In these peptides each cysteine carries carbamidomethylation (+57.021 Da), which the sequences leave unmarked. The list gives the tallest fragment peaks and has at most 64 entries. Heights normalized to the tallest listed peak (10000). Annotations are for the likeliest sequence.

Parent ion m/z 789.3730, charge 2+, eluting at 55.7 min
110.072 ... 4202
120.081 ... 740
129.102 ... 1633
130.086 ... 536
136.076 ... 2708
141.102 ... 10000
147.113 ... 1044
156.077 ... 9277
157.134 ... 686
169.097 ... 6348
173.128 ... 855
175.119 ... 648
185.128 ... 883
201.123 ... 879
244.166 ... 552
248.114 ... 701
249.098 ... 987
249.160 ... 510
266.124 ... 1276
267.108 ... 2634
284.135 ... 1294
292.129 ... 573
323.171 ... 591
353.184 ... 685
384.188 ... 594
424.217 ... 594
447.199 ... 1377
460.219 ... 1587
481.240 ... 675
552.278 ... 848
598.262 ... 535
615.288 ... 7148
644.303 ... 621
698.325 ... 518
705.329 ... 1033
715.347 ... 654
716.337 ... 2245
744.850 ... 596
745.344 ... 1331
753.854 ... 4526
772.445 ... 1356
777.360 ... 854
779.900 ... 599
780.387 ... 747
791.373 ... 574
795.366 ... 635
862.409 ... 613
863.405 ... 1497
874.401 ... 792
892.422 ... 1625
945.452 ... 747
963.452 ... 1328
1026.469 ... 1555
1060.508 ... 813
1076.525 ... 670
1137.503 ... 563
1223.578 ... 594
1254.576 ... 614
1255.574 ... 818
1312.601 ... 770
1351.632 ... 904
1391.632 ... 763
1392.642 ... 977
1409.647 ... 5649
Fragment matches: [(156.077, "y1+"), (284.135, "y2+"), (447.199, "y3+"), (615.288, "y5+"), (716.337, "y6+"), (863.405, "y7+"), (1026.469, "y8+"), (1255.574, "y10+"), (1312.601, "y11+"), (1409.647, "y12+"), (705.329, "y12++"), (753.854, "y13++"), (169.097, "b2+"), (323.171, "b4+"), (424.217, "b5+"), (552.278, "b6+"), (715.347, "b7+"), (862.409, "b8+"), (963.452, "b9+"), (1060.508, "b10+"), (266.124, "y2-H2O+"), (267.108, "y2-NH3+"), (598.262, "y5-NH3+"), (1137.503, "y9-NH3+"), (1391.632, "y12-H2O+"), (744.850, "y13-H2O++"), (745.344, "y13-NH3++"), (945.452, "b9-H2O+"), (141.102, "a2+"), (292.129, "internal-QY"), (353.184, "internal-PPGT"), (384.188, "internal-PGTQ"), (460.219, "internal-PAYQ"), (481.240, "internal-PPGTQ"), (644.303, "internal-PPGTQY"), (110.072, "imm H"), (120.081, "imm F"), (136.076, "imm Y"), (1392.642, "y12-H2O+ M+1")]
Rank 1: APPGTQYFTPAYQH (prob. 0.99)
PTMs: none; Chemical formula: C74H100N18O21; Mass error: +0.3 ppm; Matched intensity: 80%; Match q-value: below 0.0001; Order not fixed by the main ion series: none

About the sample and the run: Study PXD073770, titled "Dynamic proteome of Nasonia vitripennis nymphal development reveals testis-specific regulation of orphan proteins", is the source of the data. The sample was obtained from Nasonia vitripennis. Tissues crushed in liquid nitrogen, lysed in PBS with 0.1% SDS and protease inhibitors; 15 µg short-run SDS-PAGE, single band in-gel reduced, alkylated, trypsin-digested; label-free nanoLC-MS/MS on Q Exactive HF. Proteins were subjected to digestion with trypsin. Data acquired on Q Exactive HF.